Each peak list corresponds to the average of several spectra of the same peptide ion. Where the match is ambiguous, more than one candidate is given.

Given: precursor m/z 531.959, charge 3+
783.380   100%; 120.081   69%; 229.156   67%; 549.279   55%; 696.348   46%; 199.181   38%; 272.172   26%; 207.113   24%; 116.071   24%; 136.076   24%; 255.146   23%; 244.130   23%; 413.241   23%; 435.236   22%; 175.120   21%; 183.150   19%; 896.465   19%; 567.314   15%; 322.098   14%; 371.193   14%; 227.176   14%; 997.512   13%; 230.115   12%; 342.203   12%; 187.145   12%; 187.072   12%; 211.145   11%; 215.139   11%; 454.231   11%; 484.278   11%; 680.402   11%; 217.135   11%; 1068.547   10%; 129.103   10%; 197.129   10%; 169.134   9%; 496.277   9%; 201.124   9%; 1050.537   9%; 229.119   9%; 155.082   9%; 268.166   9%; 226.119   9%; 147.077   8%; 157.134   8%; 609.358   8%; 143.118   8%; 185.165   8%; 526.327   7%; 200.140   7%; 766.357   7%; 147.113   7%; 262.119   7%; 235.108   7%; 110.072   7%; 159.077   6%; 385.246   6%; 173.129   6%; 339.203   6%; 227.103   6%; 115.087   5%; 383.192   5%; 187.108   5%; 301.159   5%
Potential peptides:
1. ILDALATLSFNYPR - 99%
Modifications: none | Monoisotopic mass: 1592.8562 Da | Matched intensity: 66% | Protein: Membrane-bound lytic murein transglycosylase B (mltB, P41052) | Position in protein: 174-187 | Taxon: Escherichia coli
Ions assigned:
120.081,imm(F)
136.076,imm(Y)
159.077,int(DA-CO)
173.129,int(LS-CO)
175.120,y1
187.072,int(DA)
187.145,int(TL-CO)
197.129,int(TL-H2O)
199.181,a2
201.124,int(LS)
207.113,int(SF-CO)
215.139,int(TL)
227.176,b2
229.119,int(LD)
235.108,int(SF)
255.146,y2-NH3
262.119,int(FN)
272.172,y2
342.203,b3
371.193,int(DALA)
383.192,y6-H2O++
385.246,a4
413.241,b4
435.236,y3
526.327,b5
549.279,y4
680.402,b7-H2O
696.348,y5
766.357,y6-NH3
783.380,y6
896.465,y7
997.512,y8
1050.537,y9-H2O
1068.547,y9

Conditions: Sample origin: Escherichia coli. Fragmentation = HCD.